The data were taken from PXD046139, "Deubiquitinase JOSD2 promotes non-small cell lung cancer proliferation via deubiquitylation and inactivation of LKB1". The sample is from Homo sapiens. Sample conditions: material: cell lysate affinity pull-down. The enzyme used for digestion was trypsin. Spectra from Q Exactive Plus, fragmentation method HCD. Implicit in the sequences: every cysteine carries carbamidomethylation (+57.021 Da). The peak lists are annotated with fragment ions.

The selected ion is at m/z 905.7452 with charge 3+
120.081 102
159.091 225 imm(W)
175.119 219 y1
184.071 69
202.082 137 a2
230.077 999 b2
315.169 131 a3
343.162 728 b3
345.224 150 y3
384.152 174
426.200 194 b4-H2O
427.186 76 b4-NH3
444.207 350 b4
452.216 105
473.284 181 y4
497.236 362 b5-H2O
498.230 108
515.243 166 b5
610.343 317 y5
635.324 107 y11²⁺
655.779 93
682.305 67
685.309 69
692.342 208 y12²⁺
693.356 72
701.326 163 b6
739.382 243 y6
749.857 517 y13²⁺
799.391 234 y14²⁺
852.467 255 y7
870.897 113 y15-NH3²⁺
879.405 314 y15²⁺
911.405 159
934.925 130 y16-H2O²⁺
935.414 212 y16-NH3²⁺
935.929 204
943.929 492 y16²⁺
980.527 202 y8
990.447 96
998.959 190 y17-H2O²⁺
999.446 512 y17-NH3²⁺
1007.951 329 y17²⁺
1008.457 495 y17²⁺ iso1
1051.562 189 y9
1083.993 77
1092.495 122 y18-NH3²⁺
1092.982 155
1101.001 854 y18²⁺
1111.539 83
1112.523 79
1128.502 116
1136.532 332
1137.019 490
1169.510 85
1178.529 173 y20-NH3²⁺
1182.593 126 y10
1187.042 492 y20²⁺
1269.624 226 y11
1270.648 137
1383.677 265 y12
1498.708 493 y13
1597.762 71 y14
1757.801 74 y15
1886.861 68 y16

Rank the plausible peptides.
NDITAWQECVN(+0.98)NSMAQLEHQAVR
Reliability: 99%
Runners-up: none

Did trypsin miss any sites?
Missed cleavages: none.